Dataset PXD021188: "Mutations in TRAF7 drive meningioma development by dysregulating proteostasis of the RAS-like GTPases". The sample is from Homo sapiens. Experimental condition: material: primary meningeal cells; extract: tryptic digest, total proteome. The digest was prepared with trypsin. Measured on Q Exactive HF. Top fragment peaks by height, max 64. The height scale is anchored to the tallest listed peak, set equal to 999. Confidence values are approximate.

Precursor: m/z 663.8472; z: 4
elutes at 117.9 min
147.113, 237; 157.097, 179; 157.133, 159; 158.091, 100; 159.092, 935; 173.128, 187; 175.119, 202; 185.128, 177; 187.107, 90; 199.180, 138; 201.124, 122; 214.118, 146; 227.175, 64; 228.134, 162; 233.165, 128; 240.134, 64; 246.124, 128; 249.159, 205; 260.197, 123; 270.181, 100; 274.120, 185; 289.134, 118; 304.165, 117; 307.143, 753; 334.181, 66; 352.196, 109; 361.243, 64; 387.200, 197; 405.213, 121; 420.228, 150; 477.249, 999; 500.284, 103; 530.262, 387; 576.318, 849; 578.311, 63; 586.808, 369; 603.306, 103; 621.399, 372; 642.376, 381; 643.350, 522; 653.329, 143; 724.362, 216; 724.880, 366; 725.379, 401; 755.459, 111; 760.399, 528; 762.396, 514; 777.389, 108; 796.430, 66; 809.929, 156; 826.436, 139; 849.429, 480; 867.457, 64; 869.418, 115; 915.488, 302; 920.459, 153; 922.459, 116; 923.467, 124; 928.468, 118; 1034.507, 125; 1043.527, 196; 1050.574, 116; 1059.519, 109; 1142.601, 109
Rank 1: ITHSDVAPTHILYAVNASWVGLC(cam)K
Confidence in the match: 99%
Chemical formula: C120H186N32O34S
Precursor error: +2.5 ppm
Share of listed intensity explained: 68%
Bonds covered: 18 of 23
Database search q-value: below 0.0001
From protein: Polynucleotide 5'-hydroxyl-kinase NOL9 (NOL9, Q5SY16)
Observed mass: 2651.360 Da
Order not fixed by the main ion series: I1-H3, S4-V6, P8-T9
Identified fragments:
* 147.113 = y_1
* 157.097 = int(VG)
* 159.092 = immonium W
* 199.180 = int(IL-CO)
* 214.118 = int(VN)
* 227.175 = int(IL)
* 246.124 = int(SW-CO)
* 270.181 = int(VGL)
* 274.120 = int(SW)
* 289.134 = y_2-H2O
* 307.143 = y_2
* 352.196 = b_3
* 420.228 = y_3
* 477.249 = y_4
* 530.262 = b_10++
* 576.318 = y_5
* 578.311 = b_16+++
* 586.808 = b_11++
* 643.350 = b_12++
* 653.329 = b_6
* 724.362 = b_7
* 724.880 = b_13++
* 725.379 = b_13++ M+1
* 760.399 = b_14++
* 762.396 = y_6
* 809.929 = b_15++
* 849.429 = y_7
* 920.459 = y_8
* 922.459 = b_9
* 923.467 = b_9 M+1
* 1034.507 = y_9
* 1059.519 = b_10